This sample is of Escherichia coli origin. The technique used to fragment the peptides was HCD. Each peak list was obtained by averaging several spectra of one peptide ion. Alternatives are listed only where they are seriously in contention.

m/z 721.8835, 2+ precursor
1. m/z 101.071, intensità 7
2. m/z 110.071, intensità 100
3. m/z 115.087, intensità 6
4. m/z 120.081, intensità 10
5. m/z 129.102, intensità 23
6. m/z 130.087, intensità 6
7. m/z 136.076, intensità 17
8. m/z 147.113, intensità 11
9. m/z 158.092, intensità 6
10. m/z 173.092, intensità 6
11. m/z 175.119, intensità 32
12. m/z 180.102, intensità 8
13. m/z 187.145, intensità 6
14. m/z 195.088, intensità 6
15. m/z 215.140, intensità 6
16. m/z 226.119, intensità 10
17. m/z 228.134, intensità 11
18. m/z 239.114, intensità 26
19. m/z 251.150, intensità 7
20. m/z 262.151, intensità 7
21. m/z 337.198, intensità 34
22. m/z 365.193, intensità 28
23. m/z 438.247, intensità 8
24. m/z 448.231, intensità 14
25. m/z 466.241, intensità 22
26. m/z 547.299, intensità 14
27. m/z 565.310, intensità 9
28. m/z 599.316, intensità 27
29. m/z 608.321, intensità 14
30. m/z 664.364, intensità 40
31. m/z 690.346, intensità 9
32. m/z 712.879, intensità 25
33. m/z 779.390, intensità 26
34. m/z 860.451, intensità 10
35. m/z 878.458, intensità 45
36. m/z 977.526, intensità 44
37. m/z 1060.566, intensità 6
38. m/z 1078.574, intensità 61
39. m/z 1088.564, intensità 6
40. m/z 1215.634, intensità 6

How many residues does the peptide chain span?
The peptide has 14 residues.

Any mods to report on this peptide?
No modifications to list.

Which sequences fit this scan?
GGLHTVVDSTTLSR (0.99)

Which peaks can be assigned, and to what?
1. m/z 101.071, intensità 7 none
2. m/z 110.071, intensità 100 Imm-H
3. m/z 115.087, intensità 6 none
4. m/z 120.081, intensità 10 none
5. m/z 129.102, intensità 23 none
6. m/z 130.087, intensità 6 none
7. m/z 136.076, intensità 17 none
8. m/z 147.113, intensità 11 none
9. m/z 158.092, intensità 6 y1-NH3
10. m/z 173.092, intensità 6 none
11. m/z 175.119, intensità 32 y1
12. m/z 180.102, intensità 8 none
13. m/z 187.145, intensità 6 internal TL-CO
14. m/z 195.088, intensità 6 none
15. m/z 215.140, intensità 6 internal TL
16. m/z 226.119, intensità 10 none
17. m/z 228.134, intensità 11 b3
18. m/z 239.114, intensità 26 internal HT
19. m/z 251.150, intensità 7 internal LH
20. m/z 262.151, intensità 7 y2
21. m/z 337.198, intensità 34 a4
22. m/z 365.193, intensità 28 b4
23. m/z 438.247, intensità 8 a5
24. m/z 448.231, intensità 14 b5-H2O
25. m/z 466.241, intensità 22 b5
26. m/z 547.299, intensità 14 b6-H2O
27. m/z 565.310, intensità 9 b6
28. m/z 599.316, intensità 27 y11-H2O 2+
29. m/z 608.321, intensità 14 y11 2+
30. m/z 664.364, intensità 40 none
31. m/z 690.346, intensità 9 none
32. m/z 712.879, intensità 25 precursor-H2O 2+
33. m/z 779.390, intensità 26 none
34. m/z 860.451, intensità 10 y8-H2O
35. m/z 878.458, intensità 45 y8
36. m/z 977.526, intensità 44 y9
37. m/z 1060.566, intensità 6 y10-H2O
38. m/z 1078.574, intensità 61 y10
39. m/z 1088.564, intensità 6 none
40. m/z 1215.634, intensità 6 y11

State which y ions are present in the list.
y1, y2, y8, y9, y10 and y11.

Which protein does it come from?
HTH-type transcriptional regulator HdfR (hdfR, P0A8R9), residues 237 to 250.

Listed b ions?
b3, b4, b5 and b6.